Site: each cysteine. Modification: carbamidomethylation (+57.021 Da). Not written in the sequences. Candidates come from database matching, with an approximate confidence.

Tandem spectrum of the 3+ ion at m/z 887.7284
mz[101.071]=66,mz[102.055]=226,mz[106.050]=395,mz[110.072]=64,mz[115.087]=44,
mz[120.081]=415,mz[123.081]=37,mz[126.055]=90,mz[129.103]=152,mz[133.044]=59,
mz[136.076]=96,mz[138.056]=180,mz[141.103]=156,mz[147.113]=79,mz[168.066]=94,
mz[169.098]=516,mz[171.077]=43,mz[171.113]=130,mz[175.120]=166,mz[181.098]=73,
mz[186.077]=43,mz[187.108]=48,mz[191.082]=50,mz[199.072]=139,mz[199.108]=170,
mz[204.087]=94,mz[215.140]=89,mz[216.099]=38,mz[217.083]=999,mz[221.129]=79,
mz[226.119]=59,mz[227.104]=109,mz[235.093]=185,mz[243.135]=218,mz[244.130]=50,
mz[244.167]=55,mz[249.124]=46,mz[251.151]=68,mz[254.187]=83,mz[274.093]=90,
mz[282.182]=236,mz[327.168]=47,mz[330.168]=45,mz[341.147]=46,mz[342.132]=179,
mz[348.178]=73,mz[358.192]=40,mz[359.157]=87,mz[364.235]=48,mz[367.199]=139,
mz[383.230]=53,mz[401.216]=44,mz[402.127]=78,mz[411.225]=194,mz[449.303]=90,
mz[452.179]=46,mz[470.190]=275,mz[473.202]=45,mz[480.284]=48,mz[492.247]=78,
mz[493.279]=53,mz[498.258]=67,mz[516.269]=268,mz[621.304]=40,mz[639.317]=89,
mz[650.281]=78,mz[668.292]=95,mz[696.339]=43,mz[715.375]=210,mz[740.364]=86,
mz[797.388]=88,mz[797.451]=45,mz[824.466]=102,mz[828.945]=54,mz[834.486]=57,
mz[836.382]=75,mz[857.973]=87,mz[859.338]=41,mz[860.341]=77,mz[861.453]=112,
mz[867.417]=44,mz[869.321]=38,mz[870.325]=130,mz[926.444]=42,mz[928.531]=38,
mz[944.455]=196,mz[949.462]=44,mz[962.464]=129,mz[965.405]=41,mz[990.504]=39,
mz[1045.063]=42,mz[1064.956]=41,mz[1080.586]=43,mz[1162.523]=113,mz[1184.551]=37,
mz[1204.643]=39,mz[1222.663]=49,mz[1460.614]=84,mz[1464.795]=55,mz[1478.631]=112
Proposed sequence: FTDKFTGFW[Dioxidation]DSNPEDQPTPAIES [90%]
PTMs: dioxidation on W9; Molecular formula: C119H165N27O43; Mass error: +3.0 ppm; Explained intensity: 48%; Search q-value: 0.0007; Observed mass: 2660.163 Da
Assignments:
217.083 y2-H2O
120.081 imm(F)
106.050 y1
470.190 int. PEDQ
516.269 y5
282.182 int. PAI
102.055 imm(E)
944.455 b8
411.225 int. PAIE
235.093 y2
342.132 int. PED
367.199 int. PTPA
1162.523 b9
1478.631 b12
668.292 int. PEDQPT
639.317 b5
797.388 b7
740.364 b6
1460.614 b12-H2O
221.129 a2
492.247 b4
348.178 y3
498.258 y5-H2O
101.071 imm(Q)
383.230 int. TPAI
480.284 int. PTPAI
327.168 int. QPT
249.124 b2
341.147 int. NPE
330.168 y3-H2O
926.444 b8-H2O
1064.956 b18-NH3++
965.405 b16-H2O++
621.304 b5-H2O

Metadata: Derived from Mus musculus. Proteins from plasma digested with trypsin, peptides fractionated offline (Dionex Ultimate 3000), separated by Easy-nLC 1200 and measured on Orbitrap Exploris 480 or Q Exactive HF; DDA library runs, DIA for samples. The sample: material: blood plasma. Protease for the digest: trypsin. The experiment used HCD for fragmentation.